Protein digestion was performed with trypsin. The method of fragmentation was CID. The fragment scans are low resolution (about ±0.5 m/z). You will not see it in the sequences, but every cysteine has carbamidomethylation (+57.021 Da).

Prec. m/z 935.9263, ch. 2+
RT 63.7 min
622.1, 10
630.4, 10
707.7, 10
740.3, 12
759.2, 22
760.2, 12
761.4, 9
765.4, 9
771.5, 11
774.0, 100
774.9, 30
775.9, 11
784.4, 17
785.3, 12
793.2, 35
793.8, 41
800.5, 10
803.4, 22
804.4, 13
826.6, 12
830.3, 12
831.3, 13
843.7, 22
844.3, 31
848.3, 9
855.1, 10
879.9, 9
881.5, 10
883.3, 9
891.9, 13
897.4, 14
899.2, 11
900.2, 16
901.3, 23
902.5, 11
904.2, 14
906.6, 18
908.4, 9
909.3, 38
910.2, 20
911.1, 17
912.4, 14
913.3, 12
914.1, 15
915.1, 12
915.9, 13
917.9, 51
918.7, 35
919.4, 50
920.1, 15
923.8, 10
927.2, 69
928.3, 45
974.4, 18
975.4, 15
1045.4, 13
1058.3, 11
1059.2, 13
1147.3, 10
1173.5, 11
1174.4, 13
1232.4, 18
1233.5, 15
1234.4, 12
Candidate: FFNMVSSMPAPVSDADR
Assignment confidence: fairly confident
Calculated monoisotopic mass: 1869.8390 Da
Bond coverage: 4 of 16
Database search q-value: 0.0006
Measured neutral mass: 1869.838 Da
Annotated peaks: 759.2: y7, 1232.4: y12, 1233.5: y12 isotope, 760.2: y7 isotope, 830.3: y8, 1058.3: y10, 622.1: b5-NH3